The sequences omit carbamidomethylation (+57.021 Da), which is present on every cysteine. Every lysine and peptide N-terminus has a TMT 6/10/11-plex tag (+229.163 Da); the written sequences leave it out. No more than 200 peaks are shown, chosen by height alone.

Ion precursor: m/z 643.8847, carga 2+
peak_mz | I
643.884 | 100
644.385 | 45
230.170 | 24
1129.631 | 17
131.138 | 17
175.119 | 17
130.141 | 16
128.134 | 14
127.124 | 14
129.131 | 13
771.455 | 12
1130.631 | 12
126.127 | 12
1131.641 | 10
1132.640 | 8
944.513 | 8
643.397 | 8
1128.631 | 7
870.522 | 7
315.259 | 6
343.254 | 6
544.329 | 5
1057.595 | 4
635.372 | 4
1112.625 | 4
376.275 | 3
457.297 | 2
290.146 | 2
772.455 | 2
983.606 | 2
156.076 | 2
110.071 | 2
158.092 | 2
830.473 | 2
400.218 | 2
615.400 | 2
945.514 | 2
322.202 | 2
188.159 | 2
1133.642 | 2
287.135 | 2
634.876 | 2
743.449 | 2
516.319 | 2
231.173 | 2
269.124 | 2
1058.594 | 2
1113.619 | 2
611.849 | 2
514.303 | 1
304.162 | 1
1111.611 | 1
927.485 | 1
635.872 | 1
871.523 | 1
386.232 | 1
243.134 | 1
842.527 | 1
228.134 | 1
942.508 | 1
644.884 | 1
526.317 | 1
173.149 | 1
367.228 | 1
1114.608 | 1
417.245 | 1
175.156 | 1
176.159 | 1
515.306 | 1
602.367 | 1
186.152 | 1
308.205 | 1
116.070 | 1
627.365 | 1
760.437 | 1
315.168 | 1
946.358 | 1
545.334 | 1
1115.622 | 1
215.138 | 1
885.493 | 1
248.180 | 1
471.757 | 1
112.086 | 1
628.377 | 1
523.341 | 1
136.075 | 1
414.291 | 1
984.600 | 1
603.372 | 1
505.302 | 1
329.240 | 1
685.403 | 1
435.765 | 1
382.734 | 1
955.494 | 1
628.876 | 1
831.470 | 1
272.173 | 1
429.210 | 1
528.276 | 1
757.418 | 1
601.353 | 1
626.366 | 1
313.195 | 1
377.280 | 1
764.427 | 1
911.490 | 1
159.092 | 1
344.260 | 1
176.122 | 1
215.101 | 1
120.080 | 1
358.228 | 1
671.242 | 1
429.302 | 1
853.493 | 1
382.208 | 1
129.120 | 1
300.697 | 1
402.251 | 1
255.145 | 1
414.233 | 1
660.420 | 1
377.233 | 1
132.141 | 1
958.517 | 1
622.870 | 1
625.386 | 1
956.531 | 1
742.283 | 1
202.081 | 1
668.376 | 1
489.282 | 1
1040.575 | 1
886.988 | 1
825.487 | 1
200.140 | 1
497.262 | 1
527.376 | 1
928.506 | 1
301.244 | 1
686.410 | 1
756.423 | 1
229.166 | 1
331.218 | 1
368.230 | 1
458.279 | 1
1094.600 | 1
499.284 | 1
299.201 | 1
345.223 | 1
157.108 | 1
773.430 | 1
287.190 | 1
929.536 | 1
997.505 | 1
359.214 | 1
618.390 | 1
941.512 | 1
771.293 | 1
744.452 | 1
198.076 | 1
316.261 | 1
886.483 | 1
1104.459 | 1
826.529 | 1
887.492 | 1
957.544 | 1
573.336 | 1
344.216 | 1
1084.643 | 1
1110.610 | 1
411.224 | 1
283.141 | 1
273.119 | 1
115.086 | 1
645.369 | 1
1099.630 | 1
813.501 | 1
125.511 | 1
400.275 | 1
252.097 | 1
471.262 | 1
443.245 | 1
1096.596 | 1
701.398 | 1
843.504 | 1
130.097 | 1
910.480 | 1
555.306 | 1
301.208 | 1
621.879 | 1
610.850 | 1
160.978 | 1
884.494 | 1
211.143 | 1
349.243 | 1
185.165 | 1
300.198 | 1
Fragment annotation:
m/z 643.884: prec^2
m/z 644.385: prec^2 iso1
m/z 230.170: cleaved tag
m/z 131.138: tag reporter
m/z 175.119: y1
m/z 130.141: tag reporter
m/z 128.134: tag reporter
m/z 127.124: tag reporter
m/z 129.131: tag reporter
m/z 771.455: b5
m/z 126.127: tag reporter
m/z 944.513: y8
m/z 870.522: b6
m/z 315.259: a1
m/z 343.254: b1
m/z 544.329: b3
m/z 635.372: prec-17^2
m/z 457.297: b2
m/z 772.455: b5 iso1
m/z 983.606: b7
m/z 158.092: y1-17
m/z 830.473: y7
m/z 400.218: y3-17
m/z 945.514: y8 iso1
m/z 287.135: y2-17
m/z 634.876: prec-18^2
m/z 516.319: y4
m/z 231.173: cleaved tag iso1
m/z 304.162: y2
m/z 927.485: y8-17
m/z 635.872: prec-17^2 iso1
m/z 871.523: b6 iso1
m/z 243.134: LE internal
m/z 842.527: a6
m/z 228.134: VQ internal
m/z 644.884: prec^2 iso2
m/z 526.317: b3-18
m/z 417.245: y3
m/z 315.168: SVQ internal
m/z 545.334: b3 iso1
m/z 215.138: LE-28 internal
m/z 112.086: imm. R-17
m/z 831.470: y7 iso1
m/z 429.210: NSVQ internal
m/z 626.366: b4-17
m/z 344.260: b1 iso1
m/z 176.122: y1 iso1
m/z 429.302: a2
m/z 853.493: b6-17
m/z 414.233: SVQV internal
m/z 132.141: tag reporter iso1
m/z 625.386: b4-18
m/z 202.081: NS internal
m/z 200.140: VQ-28 internal
m/z 499.284: y4-17
m/z 157.108: y1-18
m/z 316.261: a1 iso1
Suggested sequence: LNSVQVLER
Reliability: confident, 99%
Share of listed intensity explained: 69%; Cleavages seen: 7 of 8; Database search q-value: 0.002; Measured neutral mass: 1285.755 Da; Order not fixed by the main ion series: V4-Q5

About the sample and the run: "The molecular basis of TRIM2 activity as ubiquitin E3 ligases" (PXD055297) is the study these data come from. Species listed for the study: Homo sapiens and Mus musculus. Experimental condition: method: TMT isobaric labelling, high pH reversed-phase fractionation, nanoLC-MS/MS DDA; fraction: fraction 11. The protease here was trypsin. Ions fragmented via HCD.